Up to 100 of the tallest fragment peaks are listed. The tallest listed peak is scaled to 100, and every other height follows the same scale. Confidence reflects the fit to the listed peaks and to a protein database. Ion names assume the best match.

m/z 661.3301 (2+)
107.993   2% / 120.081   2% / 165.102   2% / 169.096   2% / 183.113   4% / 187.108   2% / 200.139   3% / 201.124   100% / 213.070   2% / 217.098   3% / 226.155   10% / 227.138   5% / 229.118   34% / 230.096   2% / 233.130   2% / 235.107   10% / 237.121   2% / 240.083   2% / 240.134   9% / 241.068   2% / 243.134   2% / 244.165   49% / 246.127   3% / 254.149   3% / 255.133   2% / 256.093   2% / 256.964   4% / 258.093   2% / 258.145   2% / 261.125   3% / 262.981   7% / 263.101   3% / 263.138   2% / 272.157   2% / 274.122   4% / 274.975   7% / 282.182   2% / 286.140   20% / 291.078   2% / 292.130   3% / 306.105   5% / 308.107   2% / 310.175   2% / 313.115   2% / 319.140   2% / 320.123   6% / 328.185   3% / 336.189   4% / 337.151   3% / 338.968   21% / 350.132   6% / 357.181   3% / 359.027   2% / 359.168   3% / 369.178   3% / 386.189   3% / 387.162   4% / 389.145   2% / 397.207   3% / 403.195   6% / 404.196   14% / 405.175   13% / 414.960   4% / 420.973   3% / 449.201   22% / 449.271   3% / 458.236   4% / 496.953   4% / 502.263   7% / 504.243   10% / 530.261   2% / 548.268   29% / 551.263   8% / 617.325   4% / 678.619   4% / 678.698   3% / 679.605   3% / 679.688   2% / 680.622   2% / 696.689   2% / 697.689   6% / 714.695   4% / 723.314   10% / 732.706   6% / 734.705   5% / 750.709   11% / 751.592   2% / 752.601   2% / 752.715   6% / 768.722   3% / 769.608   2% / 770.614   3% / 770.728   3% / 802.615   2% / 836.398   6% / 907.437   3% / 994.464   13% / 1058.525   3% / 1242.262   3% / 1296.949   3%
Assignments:
201.124  a2
244.165  y2
229.118  b2
286.140  internal IGD
404.196  y3
994.464  y9
226.155  y2-H2O
723.314  y6
240.134  internal VSA-H2O
551.263  y4
836.398  y7
320.123  internal GDF
227.138  y2-NH3
397.207  b4-H2O
907.437  y8
328.185  b3
258.145  internal VSA
310.175  b3-H2O
120.081  immonium F
First choice: DLVSAIGDFC(+57.02)PK 0.99
PTMs: carbamidomethylation on C10
Formula: C58H92N14O19S
Calculated mass: 1320.6384 Da
Backbone bonds with an ion: 8 of 11
Protein: Malate dehydrogenase (MGAL_10B042068, A0A8B6C2Y2)
Protein positions: 127-138
Species: Mytilus galloprovincialis
Precursor neutral mass: 1320.646 Da
Stretches of unproven order: D1-L2, G7-D8, P11-K12

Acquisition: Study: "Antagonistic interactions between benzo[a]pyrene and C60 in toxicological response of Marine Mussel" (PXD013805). The sample was prepared from Mytilus galloprovincialis. Marine mussels were exposed for 3 days to benzo[a]pyrene, fullerene (nC60) or mixtures of benzo[a]pyrene with 1 mg/L nC60, against a DMSO vehicle control, to study the interaction of the two contaminants. Label-free shotgun proteomics of digestive gland tissue (3 pooled mussels per replicate) was used alongside DNA damage biomarkers and chemical uptake measurements. Digestive gland homogenised in RIPA buffer; 100 µg protein digested by FASP with trypsin, STAGE-tip cleanup; nano RSLC separation, positive ESI on Orbitrap Velos Pro, data-dependent top-10 CID, label-free. The sample: material: digestive gland. Proteins were cut into peptides with trypsin. Mass spectrometer: LTQ Orbitrap Velos.